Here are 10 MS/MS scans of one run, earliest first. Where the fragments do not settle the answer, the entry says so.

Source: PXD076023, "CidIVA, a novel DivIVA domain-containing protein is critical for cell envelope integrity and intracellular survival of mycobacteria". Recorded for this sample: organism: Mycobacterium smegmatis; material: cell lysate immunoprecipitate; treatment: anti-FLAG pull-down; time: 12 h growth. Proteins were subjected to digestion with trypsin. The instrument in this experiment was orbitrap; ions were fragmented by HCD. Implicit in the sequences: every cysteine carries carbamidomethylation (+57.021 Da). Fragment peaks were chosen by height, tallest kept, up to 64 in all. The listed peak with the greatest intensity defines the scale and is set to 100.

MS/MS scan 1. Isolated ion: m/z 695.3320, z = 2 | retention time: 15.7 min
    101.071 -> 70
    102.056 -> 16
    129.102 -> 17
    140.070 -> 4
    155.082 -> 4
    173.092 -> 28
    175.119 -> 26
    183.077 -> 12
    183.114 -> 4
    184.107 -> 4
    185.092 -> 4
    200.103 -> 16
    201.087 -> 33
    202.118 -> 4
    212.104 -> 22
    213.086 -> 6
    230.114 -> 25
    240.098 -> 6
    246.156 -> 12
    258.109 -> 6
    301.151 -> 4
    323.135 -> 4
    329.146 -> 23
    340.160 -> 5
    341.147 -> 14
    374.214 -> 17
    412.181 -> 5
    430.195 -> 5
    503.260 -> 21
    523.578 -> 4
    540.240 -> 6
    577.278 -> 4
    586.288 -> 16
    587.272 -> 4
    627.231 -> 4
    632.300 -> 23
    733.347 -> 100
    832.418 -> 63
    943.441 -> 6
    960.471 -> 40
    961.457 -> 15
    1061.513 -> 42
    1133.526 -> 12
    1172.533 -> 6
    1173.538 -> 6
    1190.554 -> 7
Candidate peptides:
1. AQQ(+0.98)TQVTEEQAR (prob. 98%)
Fragment assignments: y1+ (175.119), y2+ (246.156), y3+ (374.214), y4+ (503.260), y5+ (632.300), y6+ (733.347), y7+ (832.418), y8+ (960.471), y9+ (1061.513), y10+ (1190.554), b2+ (200.103), b3+ (329.146), b4+ (430.195), y8-NH3+ (943.441), y10-NH3+ (1173.538), y10-NH3++ (587.272), b2-NH3+ (183.077), b4-H2O+ (412.181), b5-H2O+ (540.240), a3+ (301.151), TQ-CO internal (202.118), TQ-H2O internal (212.104), TQ internal (230.114), QQ(+0.98) internal (258.109), imm Q (101.071), imm E (102.056)

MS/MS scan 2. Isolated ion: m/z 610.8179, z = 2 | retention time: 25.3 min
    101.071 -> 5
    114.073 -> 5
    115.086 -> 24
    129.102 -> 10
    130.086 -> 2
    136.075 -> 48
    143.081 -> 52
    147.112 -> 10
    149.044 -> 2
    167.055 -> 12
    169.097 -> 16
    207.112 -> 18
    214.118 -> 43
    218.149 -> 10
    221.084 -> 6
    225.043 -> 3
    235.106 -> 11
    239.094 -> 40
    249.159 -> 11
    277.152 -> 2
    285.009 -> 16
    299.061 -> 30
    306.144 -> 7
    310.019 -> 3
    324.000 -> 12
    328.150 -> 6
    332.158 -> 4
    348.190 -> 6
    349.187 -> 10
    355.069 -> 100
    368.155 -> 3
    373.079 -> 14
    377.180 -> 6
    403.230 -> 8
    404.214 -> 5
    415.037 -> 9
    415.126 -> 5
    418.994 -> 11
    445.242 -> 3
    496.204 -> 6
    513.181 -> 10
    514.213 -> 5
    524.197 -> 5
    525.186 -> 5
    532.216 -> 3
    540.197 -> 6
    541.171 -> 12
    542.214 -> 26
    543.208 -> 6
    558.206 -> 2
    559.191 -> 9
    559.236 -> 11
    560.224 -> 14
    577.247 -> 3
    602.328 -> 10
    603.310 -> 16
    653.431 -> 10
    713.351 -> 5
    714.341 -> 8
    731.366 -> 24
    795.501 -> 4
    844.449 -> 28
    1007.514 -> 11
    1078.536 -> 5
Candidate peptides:
1. AAAYLQAQ(+0.98)GQAK (prob. 55%)
2. AAAYLQAQGQ(+0.98)AK (prob. 35%)
Fragment assignments for the leading candidate: y1+ (147.112), y2+ (218.149), y4+ (403.230), y6+ (603.310), y7+ (731.366), y8+ (844.449), y9+ (1007.514), b2+ (143.081), b3+ (214.118), b4+ (377.180), y1-H2O+ (129.102), y1-NH3+ (130.086), y7-NH3+ (714.341), a2+ (115.086), a4+ (349.187), AAY internal (306.144), AYL internal (348.190), imm Q (101.071), imm Y (136.075)

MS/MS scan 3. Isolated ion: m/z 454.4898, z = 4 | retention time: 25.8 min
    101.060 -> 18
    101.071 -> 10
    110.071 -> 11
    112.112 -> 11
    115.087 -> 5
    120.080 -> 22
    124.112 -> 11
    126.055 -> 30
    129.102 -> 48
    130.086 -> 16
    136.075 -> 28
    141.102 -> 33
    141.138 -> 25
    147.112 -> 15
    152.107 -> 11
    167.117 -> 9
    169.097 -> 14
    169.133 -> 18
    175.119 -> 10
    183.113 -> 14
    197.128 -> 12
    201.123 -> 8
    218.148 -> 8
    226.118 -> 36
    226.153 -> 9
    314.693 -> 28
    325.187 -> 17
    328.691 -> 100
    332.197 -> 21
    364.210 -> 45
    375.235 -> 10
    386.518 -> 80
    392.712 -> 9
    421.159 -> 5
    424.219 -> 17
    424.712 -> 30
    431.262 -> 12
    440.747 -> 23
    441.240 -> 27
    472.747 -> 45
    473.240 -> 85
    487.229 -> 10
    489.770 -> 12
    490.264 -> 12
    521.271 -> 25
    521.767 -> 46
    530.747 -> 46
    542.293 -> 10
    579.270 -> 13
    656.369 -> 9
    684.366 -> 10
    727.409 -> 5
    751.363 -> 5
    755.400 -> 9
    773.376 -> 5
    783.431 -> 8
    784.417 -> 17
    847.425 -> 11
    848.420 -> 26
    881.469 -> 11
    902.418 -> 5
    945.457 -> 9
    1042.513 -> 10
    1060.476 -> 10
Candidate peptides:
1. APQVYTIPPPKEQ(+0.98)M(+15.99)AK (prob. 85%)
2. something unlisted (prob. 15%)
Fragment assignments: y1+ (147.112), y2+ (218.148), y6+ (751.363), y7+ (848.420), y7++ (424.712), y8+ (945.457), y8++ (473.240), y9+ (1042.513), y9++ (521.767), b2+ (169.097), y1-H2O+ (129.102), y1-NH3+ (130.086), y2-NH3+ (201.123), y7-CH4SO+ (784.417), y7-CH4SO++ (392.712), y8-CH4SO+ (881.469), y8-CH4SO++ (441.240), b7-H2O+ (755.400), a2+ (141.102), PQV internal (325.187), imm Q (101.071), imm Y (136.075)

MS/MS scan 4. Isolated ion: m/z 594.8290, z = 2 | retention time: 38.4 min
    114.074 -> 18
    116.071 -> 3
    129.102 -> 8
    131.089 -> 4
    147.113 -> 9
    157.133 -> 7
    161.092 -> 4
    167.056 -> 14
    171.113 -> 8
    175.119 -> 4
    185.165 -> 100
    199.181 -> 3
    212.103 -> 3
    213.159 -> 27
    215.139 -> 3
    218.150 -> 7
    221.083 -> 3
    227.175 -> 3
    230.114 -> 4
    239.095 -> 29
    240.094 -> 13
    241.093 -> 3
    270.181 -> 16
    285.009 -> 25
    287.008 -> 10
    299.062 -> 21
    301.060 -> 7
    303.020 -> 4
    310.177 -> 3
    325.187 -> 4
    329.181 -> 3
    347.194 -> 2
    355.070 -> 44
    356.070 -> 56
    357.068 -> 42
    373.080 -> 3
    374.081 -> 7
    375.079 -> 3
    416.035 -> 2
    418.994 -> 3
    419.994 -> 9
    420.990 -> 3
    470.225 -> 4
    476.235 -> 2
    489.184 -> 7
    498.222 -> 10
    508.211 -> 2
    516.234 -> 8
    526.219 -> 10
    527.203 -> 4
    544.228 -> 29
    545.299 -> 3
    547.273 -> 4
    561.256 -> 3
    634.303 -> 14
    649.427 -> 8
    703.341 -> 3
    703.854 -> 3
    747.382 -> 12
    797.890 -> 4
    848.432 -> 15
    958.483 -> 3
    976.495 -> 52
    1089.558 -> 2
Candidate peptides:
1. VIGATLSAEQ(+0.98)AK (prob. 99%)
Fragment assignments: y1+ (147.113), y2+ (218.150), y3+ (347.194), y4+ (476.235), y5+ (547.273), y6+ (634.303), y7+ (747.382), y8+ (848.432), y10+ (976.495), y11++ (545.299), b2+ (213.159), b3+ (270.181), y1-H2O+ (129.102), y3-H2O+ (329.181), y10-H2O+ (958.483), a2+ (185.165), GAT-H2O internal (212.103), GAT internal (230.114)

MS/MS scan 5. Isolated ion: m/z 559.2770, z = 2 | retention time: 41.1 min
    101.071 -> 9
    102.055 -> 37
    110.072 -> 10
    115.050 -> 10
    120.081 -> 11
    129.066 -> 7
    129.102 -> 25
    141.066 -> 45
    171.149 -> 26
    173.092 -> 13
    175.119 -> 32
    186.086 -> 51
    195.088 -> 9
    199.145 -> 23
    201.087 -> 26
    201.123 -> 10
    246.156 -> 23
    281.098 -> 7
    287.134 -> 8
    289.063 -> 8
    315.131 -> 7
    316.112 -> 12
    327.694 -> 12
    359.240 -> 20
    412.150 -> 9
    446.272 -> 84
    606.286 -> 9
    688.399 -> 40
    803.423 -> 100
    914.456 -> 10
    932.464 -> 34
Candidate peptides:
1. GGAEDELSIAR (prob. 99%)
Fragment assignments: y1+ (175.119), y2+ (246.156), y3+ (359.240), y4+ (446.272), y6+ (688.399), y7+ (803.423), y8+ (932.464), b2+ (115.050), b3+ (186.086), b4+ (315.131), y8-H2O+ (914.456), b5-H2O+ (412.150), a4+ (287.134), GA-CO internal (101.071), GA internal (129.066), AE-CO internal (173.092), AE internal (201.087), LS internal (201.123), AED internal (316.112), imm E (102.055)

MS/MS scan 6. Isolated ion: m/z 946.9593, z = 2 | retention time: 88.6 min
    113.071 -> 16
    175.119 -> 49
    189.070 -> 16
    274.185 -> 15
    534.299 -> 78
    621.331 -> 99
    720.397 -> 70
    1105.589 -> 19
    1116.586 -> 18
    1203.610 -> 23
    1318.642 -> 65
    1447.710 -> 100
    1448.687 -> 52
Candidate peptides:
1. GMSGLEDSSD(-18.01)LVVSPYVR (prob. 60%)
2. GMSGLEDSS(-18.01)DLVVSPYVR (prob. 25%)
3. something unlisted (prob. 15%)
Fragment assignments for the leading candidate: y1+ (175.119), y2+ (274.185), y4+ (534.299), y5+ (621.331), y6+ (720.397), y10+ (1116.586), y11+ (1203.610), y12+ (1318.642), y13+ (1447.710), b2+ (189.070)

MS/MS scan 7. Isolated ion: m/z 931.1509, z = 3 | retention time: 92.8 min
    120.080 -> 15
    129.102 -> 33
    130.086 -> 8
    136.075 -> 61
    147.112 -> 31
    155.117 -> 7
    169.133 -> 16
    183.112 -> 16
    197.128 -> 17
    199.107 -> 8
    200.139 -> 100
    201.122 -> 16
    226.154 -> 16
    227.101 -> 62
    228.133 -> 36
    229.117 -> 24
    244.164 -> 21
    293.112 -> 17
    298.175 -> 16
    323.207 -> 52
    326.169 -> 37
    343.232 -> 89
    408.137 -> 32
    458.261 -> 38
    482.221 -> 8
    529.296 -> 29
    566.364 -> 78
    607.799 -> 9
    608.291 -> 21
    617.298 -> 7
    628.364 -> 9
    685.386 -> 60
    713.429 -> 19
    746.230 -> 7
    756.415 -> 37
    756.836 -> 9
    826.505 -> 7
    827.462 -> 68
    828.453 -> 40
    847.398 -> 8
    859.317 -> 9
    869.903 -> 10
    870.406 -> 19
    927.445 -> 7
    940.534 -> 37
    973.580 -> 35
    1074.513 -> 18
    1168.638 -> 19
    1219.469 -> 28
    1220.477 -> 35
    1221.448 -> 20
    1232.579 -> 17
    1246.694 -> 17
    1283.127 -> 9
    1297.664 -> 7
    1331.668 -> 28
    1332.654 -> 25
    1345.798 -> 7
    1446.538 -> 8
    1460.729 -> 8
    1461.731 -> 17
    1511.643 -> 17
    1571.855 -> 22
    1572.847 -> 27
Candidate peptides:
1. N(+0.98)LPAGHGLNAQTGVYEDLLAAGVADPVK (prob. 75%)
2. NLPAGHGLNAQ(+0.98)TGVYEDLLAAGVADPVK (prob. 10%)
3. NLPAGHGLN(+0.98)AQTGVYEDLLAAGVADPVK (prob. 10%)
Fragment assignments for the leading candidate: y1+ (147.112), y3+ (343.232), y4+ (458.261), y5+ (529.296), y6+ (628.364), y7+ (685.386), y8+ (756.415), y9+ (827.462), y10+ (940.534), y12+ (1168.638), b2+ (229.117), b3+ (326.169), b11+ (1074.513), b13+ (1232.579), b14+ (1331.668), b17++ (869.903), y1-H2O+ (129.102), y1-NH3+ (130.086), b13-H2O++ (607.799), b13-NH3++ (608.291), a2+ (201.122), a3+ (298.175), PV-CO internal (169.133), PV internal (197.128), LN-CO internal (200.139), LN internal (228.133), YE internal (293.112), YED internal (408.137), imm Y (136.075), b17++ isotope (870.406)

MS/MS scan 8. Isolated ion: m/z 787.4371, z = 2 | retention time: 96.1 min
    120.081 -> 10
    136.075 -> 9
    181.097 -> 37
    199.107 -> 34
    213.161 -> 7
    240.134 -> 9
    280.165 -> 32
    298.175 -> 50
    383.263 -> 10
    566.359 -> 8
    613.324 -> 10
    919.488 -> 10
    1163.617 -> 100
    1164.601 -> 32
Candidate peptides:
1. PTVLPFGIAPTGFTR (prob. 85%)
2. something unlisted (prob. 15%)
Fragment assignments: y9+ (919.488), y11+ (1163.617), b2+ (199.107), b3+ (298.175), b2-H2O+ (181.097), b3-H2O+ (280.165), VL internal (213.161), imm F (120.081)

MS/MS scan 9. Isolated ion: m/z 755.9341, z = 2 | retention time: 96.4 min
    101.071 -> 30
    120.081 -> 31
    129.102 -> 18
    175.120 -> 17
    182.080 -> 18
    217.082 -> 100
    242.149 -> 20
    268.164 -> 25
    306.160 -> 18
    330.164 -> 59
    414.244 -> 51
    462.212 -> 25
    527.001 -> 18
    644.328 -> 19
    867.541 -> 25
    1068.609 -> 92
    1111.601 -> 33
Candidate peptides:
1. SQ(+0.98)LLNSLLNLPAAR (prob. 90%)
Fragment assignments: y1+ (175.120), y4+ (414.244), y8+ (867.541), y10+ (1068.609), b2+ (217.082), b3+ (330.164), b6+ (644.328)

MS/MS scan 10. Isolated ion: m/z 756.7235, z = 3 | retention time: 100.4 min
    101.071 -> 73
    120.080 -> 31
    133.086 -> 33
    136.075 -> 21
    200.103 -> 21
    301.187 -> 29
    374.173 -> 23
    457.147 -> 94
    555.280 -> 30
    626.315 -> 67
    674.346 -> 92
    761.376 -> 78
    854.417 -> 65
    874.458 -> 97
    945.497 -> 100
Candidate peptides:
1. PAVSAEAIDAAAQQALSPFEGPK (prob. 90%)
Fragment assignments: y3+ (301.187), y6+ (674.346), y7+ (761.376), y8+ (874.458), y9+ (945.497), b6+ (555.280), b7+ (626.315), b9+ (854.417), AQ internal (200.103), imm Q (101.071), imm F (120.080)